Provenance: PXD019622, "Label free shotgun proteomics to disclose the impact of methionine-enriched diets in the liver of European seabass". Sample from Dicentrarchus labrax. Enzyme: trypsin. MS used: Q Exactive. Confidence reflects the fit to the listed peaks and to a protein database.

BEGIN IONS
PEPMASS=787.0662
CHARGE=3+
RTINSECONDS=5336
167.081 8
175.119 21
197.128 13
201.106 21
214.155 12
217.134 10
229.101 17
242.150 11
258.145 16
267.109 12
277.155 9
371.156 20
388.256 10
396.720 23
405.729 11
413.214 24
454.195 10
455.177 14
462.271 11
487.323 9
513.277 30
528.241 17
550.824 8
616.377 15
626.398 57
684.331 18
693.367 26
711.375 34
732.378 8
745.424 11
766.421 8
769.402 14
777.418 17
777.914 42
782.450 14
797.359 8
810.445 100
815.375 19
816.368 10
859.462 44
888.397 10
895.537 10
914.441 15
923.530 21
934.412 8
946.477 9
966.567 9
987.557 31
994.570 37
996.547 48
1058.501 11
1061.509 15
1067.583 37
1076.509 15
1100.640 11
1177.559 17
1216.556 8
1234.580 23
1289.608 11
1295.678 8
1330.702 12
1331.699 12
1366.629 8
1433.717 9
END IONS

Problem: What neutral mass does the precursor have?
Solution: Computed: 2358.177 Da. Method: (m/z − 1.00728) × 3.

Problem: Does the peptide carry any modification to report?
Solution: Nope.

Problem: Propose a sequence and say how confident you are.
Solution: RAEGVPTVIAMGTDTDEEVLQK - almost certain, 99%

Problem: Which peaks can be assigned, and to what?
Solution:
388.256: y3
487.323: y4
1076.509: y9
1177.559: y10
1234.580: y11
513.277: b5
711.375: b7
810.445: b8
405.729: b8++
923.530: b9
462.271: b9++
994.570: b10
258.145: y2-NH3
1058.501: y9-H2O
1216.556: y11-H2O
693.367: b7-H2O
396.720: b8-H2O++
782.450: a8
895.537: a9
966.567: a10